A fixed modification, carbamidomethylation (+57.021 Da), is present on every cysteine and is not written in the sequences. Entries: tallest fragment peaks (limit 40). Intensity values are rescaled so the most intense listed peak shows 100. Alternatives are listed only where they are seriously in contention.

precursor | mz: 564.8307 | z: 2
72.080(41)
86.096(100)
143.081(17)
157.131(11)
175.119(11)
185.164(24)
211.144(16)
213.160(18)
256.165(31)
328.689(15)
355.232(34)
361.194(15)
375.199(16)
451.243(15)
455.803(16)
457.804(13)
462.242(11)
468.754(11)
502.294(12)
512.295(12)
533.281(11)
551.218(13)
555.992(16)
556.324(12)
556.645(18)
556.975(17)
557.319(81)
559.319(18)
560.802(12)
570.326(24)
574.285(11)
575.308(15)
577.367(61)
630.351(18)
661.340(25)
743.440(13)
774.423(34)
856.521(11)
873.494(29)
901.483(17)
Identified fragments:
- y1 +R, 175.119
- y2 +W, 361.194
- y3 +T, 462.242
- y4 +A, 533.281
- y5 +Q, 661.340
- y6 +I, 774.423
- y7 +V, 873.494
- b2 +AA, 143.081
- b3 +I, 256.165
- b4 +V, 355.232
- int. IV-CO, 185.164
- int. IV, 213.160
- immonium V, 72.080
- immonium L/I, 86.096
First choice: AAIVIQATWR - firm
Calculated monoisotopic mass: 1127.6451 Da; Mass error: +1.5 ppm; Intensity explained: 45%; Cleavages seen: 8 of 9; Neutral mass: 1127.647 Da; Order not shown by the fragments: none

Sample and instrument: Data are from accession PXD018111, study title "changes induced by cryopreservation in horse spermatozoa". Sample: Equus caballus. Sample details: material: spermatozoa; method: UHPLC-Q-TOF MS/MS, positive mode. The proteins were cleaved with trypsin. The fragments were produced by CID.